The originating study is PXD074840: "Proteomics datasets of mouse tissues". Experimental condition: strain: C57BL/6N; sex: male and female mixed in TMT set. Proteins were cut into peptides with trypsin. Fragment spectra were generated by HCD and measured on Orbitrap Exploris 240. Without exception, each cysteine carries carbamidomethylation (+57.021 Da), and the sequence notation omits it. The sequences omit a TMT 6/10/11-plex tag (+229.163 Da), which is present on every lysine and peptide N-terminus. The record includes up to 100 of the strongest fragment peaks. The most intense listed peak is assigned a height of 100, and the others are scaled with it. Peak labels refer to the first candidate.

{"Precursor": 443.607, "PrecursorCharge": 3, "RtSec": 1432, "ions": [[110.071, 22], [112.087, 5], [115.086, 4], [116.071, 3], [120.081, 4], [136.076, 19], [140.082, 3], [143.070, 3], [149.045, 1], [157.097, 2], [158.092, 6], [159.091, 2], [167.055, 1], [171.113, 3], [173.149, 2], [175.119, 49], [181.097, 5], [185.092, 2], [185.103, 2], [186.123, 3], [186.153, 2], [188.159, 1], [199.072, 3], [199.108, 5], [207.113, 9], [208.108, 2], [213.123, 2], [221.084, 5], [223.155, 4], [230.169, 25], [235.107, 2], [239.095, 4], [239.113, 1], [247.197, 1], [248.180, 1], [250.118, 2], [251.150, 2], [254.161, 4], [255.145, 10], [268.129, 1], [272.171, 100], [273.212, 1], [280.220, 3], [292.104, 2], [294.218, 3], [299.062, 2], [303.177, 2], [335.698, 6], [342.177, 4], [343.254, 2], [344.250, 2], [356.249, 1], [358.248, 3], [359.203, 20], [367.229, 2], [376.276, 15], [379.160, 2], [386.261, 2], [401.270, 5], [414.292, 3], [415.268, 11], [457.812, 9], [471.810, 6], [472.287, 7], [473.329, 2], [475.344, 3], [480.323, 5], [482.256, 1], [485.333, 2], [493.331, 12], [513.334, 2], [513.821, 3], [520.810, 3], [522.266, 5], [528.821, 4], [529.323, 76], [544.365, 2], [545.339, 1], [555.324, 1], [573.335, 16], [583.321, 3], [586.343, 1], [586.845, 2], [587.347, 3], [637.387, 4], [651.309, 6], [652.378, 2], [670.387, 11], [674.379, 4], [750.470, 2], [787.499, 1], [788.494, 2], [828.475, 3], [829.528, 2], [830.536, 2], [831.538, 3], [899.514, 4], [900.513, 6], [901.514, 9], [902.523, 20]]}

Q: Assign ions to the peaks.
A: 175.119 is y1+ +R, 272.171 is y2+ +P, 294.218 is b1++ +K, 358.248 is b2++ +Q, 829.528 is b3+ +N, 415.268 is b3++, 471.810 is b4++ +L, 529.323 is b5++ +D, 158.092 is y1-NH3+, 254.161 is y2-H2O+, 255.145 is y2-NH3+, 520.810 is b5-NH3++, 112.087 is immonium R-NH3, 230.169 is cleaved tag, 830.536 is b3+ iso1

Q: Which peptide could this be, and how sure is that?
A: {"KQNLDPR": "fairly high, 95%"}

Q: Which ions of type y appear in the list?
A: y1 and y2.

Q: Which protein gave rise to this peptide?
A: Sodium-coupled monocarboxylate transporter 1 (Slc5a8, Q8BYF6), residues 547 to 553.

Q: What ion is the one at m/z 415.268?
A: The signal at m/z 415.268 is annotated b3++: the first 3 residues (KQN), charge 2+.